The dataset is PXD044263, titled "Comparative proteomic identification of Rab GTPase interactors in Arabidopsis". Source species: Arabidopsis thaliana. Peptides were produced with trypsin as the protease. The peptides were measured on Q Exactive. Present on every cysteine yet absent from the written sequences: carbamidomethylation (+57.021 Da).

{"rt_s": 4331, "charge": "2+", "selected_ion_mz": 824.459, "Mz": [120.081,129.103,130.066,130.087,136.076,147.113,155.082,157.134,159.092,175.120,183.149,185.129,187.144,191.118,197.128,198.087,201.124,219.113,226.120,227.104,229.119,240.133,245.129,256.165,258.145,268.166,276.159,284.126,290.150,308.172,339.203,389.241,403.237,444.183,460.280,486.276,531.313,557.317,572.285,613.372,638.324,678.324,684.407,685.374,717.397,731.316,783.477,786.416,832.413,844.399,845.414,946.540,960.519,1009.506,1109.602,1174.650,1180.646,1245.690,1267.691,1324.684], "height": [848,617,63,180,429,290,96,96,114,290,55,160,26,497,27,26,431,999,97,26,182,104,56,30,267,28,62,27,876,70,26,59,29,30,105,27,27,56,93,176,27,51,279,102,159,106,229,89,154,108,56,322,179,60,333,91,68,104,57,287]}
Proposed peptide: AFALATIKDWAALEK
ID confidence: 99%
Close rivals: none
PTMs: none
Chemical formula: C78H122N18O21
Theoretical neutral mass: 1646.9032 Da
Bonds covered: 12 of 14
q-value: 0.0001
Neutral mass: 1646.903 Da
Identified fragments: b2 at 219.11, b3 at 290.15, Imm-F at 120.08, y1-H2O at 129.10, a2 at 191.12, y1 at 147.11, y2-H2O at 258.15, y1-NH3 at 130.09, y8 at 960.52, int AL at 185.13, y6 at 717.40, y7 at 832.41, Imm-W at 159.09, y4 at 460.28, y11 at 1245.69, int AL-CO at 157.13, y10 at 1174.65, y2 at 276.16, y3 at 389.24, b6-H2O at 557.32, int ALA at 256.17, b4 at 403.24, y5 at 531.31